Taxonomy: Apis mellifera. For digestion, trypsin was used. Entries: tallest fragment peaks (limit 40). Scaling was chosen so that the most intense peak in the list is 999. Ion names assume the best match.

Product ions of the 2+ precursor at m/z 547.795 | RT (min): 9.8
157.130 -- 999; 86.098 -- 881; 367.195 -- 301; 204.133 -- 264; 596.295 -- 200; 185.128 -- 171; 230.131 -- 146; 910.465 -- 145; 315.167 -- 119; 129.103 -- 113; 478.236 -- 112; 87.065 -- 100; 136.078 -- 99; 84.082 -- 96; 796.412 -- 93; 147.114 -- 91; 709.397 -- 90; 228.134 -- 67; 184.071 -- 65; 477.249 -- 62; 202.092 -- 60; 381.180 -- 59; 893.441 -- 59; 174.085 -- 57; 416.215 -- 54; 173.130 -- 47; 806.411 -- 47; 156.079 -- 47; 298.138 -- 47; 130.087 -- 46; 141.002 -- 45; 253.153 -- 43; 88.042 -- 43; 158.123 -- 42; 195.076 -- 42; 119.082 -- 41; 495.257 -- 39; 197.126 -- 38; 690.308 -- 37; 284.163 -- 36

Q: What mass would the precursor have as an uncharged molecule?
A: 1093.575 Da [(m/z − 1.00728) × 2].

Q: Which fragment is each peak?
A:
84.082: Imm-K-NH3
86.098: Imm-L/I
129.103: y1-H2O
130.087: y1-NH3
136.078: Imm-Y
147.114: y1
157.130: a2
185.128: b2
204.133: y2
228.134: internal LN
315.167: internal LNS
367.195: y3
416.215: internal NSLT
477.249: y4-H2O
478.236: y4-NH3
495.257: y4
596.295: y5
709.397: y6
796.412: y7
893.441: y8-NH3
910.465: y8

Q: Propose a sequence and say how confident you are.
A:
  ALNSLTQYGK	99%